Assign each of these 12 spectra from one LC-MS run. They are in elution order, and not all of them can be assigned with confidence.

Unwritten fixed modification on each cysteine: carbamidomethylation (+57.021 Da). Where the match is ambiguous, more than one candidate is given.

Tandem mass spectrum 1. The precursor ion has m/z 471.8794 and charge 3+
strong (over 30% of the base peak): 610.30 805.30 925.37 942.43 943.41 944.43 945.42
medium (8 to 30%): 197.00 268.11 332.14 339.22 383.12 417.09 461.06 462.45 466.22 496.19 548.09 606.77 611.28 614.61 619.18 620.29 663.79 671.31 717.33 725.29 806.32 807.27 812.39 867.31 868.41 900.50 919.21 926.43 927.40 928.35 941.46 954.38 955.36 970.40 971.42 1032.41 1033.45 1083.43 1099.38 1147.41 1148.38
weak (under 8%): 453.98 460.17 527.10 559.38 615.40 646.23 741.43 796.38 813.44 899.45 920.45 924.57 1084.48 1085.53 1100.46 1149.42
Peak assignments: z5 at 610.30; c8 at 805.30; c10 at 1032.41; z11++ at 606.77; y9 at 970.40; c11 at 1147.41; c3 at 332.14; c9 at 919.21; z9 at 954.38; z8 at 867.31; c5 at 548.09; c6 at 619.18; z2 at 268.11; z12++ at 663.79; z4 at 496.19; z10 at 1083.43; y10 at 1099.38; z3 at 383.12; z6 at 725.29; c4 at 461.06; y7 at 812.39; y6 at 741.43; z7 at 796.38
Sequence: ANEESAADNLDHK
Certainty: very high
Other possibilities: none found
PTMs: none | Elemental formula: C56H88N18O25 | Theoretical neutral mass: 1412.6168 Da | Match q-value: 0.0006 | From protein: Chromatin structure-remodeling complex subunit RSC9 (RSC9, Q03124) | Location: 275-287 | Observed mass: 1412.616 Da

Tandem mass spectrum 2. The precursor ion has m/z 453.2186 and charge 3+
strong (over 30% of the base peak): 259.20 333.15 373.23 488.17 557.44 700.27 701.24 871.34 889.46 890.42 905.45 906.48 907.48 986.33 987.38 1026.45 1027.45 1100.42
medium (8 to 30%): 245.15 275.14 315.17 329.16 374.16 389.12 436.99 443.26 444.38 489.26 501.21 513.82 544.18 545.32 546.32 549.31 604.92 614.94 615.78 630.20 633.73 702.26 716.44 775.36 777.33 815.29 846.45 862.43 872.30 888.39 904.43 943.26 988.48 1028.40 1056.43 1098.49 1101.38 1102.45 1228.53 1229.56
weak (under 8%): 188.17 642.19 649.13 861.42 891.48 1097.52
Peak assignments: z6 at 700.27; z3 at 373.23; c9 at 986.33; z9 at 1026.45; y10++ at 557.44; c3 at 333.15; c8 at 871.34; c10 at 1100.42; z2 at 259.20; z4 at 488.17; z11++ or c11++ at 614.94; c5 at 544.18; z9++ at 513.82; y2 at 275.14; b2 at 245.15; y3 at 389.12; z7 at 815.29; c11 or z11 at 1228.53; z10++ at 549.31; y6 at 716.44; b6 at 642.19; z10 at 1097.52
Sequence: LMANPDDPDNKK
Certainty: very high
Other possibilities: none found
PTMs: none | Elemental formula: C56H92N16O21S | Theoretical neutral mass: 1356.6344 Da | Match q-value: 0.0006 | From protein: DNA damage-inducible protein 1 (DDI1, P40087) | Location: 161-172 | Observed mass: 1356.634 Da

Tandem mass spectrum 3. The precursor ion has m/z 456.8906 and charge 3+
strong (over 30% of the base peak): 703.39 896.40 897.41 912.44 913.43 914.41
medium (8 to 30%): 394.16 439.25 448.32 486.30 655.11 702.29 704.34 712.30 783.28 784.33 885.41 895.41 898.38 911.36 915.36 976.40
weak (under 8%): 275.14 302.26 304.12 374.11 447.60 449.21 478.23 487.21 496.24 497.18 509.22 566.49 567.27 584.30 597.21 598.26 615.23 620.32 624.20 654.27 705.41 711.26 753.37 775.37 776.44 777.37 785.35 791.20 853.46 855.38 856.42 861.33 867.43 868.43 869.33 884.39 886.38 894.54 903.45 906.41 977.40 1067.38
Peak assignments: z4 at 486.30; z8 at 976.40; y7++ at 439.25; c3 at 394.16; c5 at 624.20; c4 at 509.22; y2 at 275.14
Sequence: YGRDDMENIKK
Certainty: high
Other possibilities: none found
PTMs: none | Elemental formula: C57H93N17O20S | Theoretical neutral mass: 1367.6503 Da | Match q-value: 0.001 | From protein: ISWI chromatin-remodeling complex ATPase ISW2 (ISW2, Q08773) | Location: 906-916 | Observed mass: 1367.650 Da

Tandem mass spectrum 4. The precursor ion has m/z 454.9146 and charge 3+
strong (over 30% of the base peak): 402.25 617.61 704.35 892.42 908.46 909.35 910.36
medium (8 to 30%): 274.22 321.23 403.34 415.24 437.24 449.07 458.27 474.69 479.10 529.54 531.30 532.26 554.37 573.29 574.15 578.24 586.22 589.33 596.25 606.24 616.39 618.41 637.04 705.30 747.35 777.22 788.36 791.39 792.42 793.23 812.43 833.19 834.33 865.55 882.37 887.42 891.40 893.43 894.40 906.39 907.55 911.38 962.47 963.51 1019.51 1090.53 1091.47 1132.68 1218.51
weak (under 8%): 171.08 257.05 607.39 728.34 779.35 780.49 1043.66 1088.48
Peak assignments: c10++ at 617.61; c3 at 402.25; z6 at 704.35; c4 at 531.30; z9 at 1090.53; z8 at 962.47; c7 at 906.39; c6 at 791.39; y5 at 589.33; z4 at 458.27; z5 at 573.29; c8 at 1019.51; c9 at 1132.68; c2 at 274.22; z10 at 1218.51; parent-H2O+++ at 449.07; b2 at 257.05
Sequence: QKKEEMDLITK
Certainty: very high
Other possibilities: none found
PTMs: none | Elemental formula: C58H103N15O20S | Theoretical neutral mass: 1361.7225 Da | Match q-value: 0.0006 | From protein: Obg-like ATPase 1 (OLA1, P38219) | Location: 182-192 | Observed mass: 1361.722 Da

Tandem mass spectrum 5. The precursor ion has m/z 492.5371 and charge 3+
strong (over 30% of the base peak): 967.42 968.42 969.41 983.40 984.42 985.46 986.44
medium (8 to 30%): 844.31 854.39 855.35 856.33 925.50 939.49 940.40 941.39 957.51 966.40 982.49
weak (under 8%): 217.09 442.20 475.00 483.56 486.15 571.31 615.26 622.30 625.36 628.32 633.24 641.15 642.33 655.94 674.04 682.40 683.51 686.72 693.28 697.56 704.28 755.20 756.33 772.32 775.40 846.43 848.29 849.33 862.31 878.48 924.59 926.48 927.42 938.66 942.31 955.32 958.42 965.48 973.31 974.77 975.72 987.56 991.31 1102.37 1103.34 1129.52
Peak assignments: c7 at 844.31; c4 at 486.15; z5 at 633.24; c8 at 973.31; c9 at 1102.37; z7 at 862.31; b2 at 217.09
Sequence: SEDHENDEEMIK
Certainty: high
Other possibilities: none found
PTMs: none | Elemental formula: C58H90N16O27S | Theoretical neutral mass: 1474.5882 Da | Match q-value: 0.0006 | From protein: Intermembrane lipid transfer protein VPS13 (VPS13, Q07878) | Location: 93-104 | Observed mass: 1474.589 Da

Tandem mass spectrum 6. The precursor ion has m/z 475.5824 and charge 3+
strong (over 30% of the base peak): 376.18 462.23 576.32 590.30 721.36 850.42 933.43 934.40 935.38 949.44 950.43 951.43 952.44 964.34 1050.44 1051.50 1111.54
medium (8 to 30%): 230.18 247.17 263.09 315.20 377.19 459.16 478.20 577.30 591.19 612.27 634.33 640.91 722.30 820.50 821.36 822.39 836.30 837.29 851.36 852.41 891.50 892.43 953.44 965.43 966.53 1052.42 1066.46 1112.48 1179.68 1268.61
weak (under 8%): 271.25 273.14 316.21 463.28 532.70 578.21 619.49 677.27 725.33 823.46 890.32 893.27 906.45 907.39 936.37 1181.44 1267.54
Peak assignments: z7 at 949.44; c7 at 850.42; c3 at 376.18; z4 at 576.32; z3 at 462.23; z8 at 1050.44; c6 at 721.36; c5 at 590.30; c9 at 1111.54; c8 at 964.34; y3 at 478.20; c2 at 247.17; z2 at 315.20; z6 at 836.30; y8 at 1066.46; z9 at 1179.68; z10++ at 640.91; c10++ at 634.33; b2 at 230.18; c10 at 1267.54
Sequence: KTETLMENFRR
Certainty: very high
Other possibilities: none found
PTMs: none | Elemental formula: C60H101N19O19S | Theoretical neutral mass: 1423.7242 Da | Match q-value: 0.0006 | From protein: RuvB-like protein 1 (RVB1, Q03940) | Location: 117-127 | Observed mass: 1423.725 Da

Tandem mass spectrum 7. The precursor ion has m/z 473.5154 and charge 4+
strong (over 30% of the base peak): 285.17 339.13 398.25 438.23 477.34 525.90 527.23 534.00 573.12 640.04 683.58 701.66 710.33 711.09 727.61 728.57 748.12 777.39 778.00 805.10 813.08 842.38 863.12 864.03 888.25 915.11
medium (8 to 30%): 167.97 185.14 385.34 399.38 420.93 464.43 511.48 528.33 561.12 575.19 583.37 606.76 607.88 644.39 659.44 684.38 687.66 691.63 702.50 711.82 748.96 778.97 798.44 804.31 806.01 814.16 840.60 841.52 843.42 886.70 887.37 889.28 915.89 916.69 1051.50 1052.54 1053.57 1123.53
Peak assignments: c9 at 841.52; z10 at 1051.50; b2 at 185.14
Sequence: AILPGASTIPASNNPSKPR
Certainty: moderate
Other possibilities: none found
Observed mass: 1890.032 Da

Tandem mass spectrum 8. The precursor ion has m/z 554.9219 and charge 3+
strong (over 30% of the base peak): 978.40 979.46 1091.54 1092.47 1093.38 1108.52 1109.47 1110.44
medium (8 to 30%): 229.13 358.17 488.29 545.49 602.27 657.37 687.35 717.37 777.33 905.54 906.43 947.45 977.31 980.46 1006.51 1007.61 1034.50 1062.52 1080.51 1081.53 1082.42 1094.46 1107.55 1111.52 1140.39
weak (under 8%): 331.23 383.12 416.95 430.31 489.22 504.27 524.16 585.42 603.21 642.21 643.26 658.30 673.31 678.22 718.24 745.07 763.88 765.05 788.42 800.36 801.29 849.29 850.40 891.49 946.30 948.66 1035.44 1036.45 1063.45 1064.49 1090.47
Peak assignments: c9 at 1062.52; c6 at 687.35; z5 at 602.27; c8 at 947.45; z6 at 717.37; z4 at 488.29; z9 at 1140.39; c7 at 800.36; y4 at 504.27
Sequence: ASNHPYLFDNAEER
Certainty: high
Other possibilities: none found
PTMs: none | Elemental formula: C72H103N21O25 | Theoretical neutral mass: 1661.7434 Da | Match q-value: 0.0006 | From protein: Chromo domain-containing protein 1 (CHD1, P32657) | Location: 658-671 | Observed mass: 1661.744 Da

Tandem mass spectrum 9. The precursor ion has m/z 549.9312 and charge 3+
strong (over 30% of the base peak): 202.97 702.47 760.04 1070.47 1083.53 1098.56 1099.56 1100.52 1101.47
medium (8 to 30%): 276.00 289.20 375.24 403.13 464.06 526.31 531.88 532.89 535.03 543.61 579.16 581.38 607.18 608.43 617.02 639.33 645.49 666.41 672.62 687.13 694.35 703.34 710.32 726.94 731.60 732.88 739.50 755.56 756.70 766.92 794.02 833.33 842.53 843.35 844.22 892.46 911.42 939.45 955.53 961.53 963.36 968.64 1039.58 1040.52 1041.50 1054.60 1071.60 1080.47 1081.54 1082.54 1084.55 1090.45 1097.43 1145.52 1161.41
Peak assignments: c9 at 1070.47; z12++ at 702.47; c13++ at 760.04; z13++ at 766.92; c3 at 375.24; z5 at 579.16; c8 at 955.53; c7 at 842.53; z10 at 1145.52; y6 or y12++ at 710.32; z6 at 694.35; y10++ at 581.38; y10 at 1161.41; z4 at 464.06
Sequence: VEEEIKPLDDMDSK
Certainty: very high
Other possibilities: none found
PTMs: none | Elemental formula: C69H114N16O28S | Theoretical neutral mass: 1646.7709 Da | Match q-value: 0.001 | From protein: Choline transporter (HNM1, P19807) | Location: 30-43 | Observed mass: 1646.772 Da

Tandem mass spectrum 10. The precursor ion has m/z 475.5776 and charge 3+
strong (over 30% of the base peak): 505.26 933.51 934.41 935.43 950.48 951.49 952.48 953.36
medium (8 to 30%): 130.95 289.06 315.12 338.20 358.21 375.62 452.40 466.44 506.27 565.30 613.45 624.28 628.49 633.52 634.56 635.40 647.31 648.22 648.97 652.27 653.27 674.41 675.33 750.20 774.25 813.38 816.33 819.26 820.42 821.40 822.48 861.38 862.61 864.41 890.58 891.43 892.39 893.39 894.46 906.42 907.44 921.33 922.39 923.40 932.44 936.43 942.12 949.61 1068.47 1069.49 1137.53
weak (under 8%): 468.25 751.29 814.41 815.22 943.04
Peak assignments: z4 at 505.26; c8 at 921.33; c2 at 289.06; c11++ at 648.22; b6++ at 375.62; c5 at 652.27; y6++ at 338.20; y6 at 675.33; c9 at 1068.47; z10 at 1137.53; z11++ at 647.31; c4 at 565.30; z7 at 774.25; z1 at 130.95; c7 at 864.41; z8 at 861.38; z3 at 358.21
Sequence: DRYISDPGFLNK
Certainty: very high
Other possibilities: none found
PTMs: none | Elemental formula: C64H97N17O20 | Theoretical neutral mass: 1423.7096 Da | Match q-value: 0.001 | From protein: U3 small nucleolar RNA-associated protein 8 (UTP8, P53276) | Location: 494-505 | Observed mass: 1423.711 Da

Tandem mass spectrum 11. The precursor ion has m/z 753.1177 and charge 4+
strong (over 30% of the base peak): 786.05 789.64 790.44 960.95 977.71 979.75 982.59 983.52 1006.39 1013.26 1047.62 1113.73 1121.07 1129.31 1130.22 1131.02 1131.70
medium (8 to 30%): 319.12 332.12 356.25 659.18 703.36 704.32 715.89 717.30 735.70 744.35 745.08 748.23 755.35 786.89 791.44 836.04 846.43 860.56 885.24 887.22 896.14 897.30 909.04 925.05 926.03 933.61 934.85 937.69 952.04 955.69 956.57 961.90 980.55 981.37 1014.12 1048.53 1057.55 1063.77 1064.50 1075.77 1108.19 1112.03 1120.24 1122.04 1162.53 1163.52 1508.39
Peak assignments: c19++ at 1013.26; z17++ at 982.59; c10 at 1047.62; z13++ at 789.64; c18++ at 977.71; c15++ at 786.05; z9 at 1057.55; c17++ at 909.04; c20++ at 1063.77; z16++ at 925.05; c11 or y21++ at 1162.53; c6 at 703.36; c3 at 356.25; z7 at 885.24; z19++ at 1075.77
Sequence: KLPLFSSAADDGTIHVFHATVYDDMMK
Certainty: very high
Other possibilities: none found
PTMs: none | Elemental formula: C135H205N33O41S2 | Theoretical neutral mass: 3008.4412 Da | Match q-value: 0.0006 | From protein: Ribosome biogenesis protein ERB1 (ERB1, Q04660) | Location: 734-760 | Observed mass: 3008.442 Da

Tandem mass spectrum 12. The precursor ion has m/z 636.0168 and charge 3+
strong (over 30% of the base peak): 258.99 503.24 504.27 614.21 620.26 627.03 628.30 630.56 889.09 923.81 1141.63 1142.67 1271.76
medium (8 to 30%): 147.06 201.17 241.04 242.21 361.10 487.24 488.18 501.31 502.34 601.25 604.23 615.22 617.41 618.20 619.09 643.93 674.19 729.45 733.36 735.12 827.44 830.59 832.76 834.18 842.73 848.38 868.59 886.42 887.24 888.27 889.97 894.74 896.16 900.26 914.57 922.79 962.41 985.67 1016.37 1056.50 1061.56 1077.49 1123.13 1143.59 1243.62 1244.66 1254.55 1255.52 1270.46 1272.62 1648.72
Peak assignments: z4 at 503.24; c5 at 614.21; c2 at 258.99; y5 at 620.26; c4 at 501.31; y6 at 733.36; c9 at 1077.49; z5 at 604.23; b11++ at 643.93; c8 at 962.41; z14 at 1648.72; z9 at 1016.37; y1 at 147.06
Sequence: QILEINYADILTVLCK
Certainty: very high
Other possibilities: none found
PTMs: only the fixed ones | Elemental formula: C86H144N20O26S | Theoretical neutral mass: 1905.0281 Da | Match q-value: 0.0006 | Observed mass: 1905.029 Da

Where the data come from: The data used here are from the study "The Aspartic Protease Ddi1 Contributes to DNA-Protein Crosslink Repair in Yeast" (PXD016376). Taxon: Saccharomyces cerevisiae. Chromatin pellets in 8 M urea, reduced/alkylated, Benzonase plus LysC then trypsin digestion, C18 desalting; 50 cm C18 nano-LC (nLC1000) on Orbitrap Fusion, HCD/EThcD fragmentation, ion-trap MS/MS, SILAC quantification. The sample: material: chromatin fraction. Digestion: trypsin. Run on Orbitrap Fusion, fragmented with EThcD. MS2 resolution: low (0.5 m/z tolerance).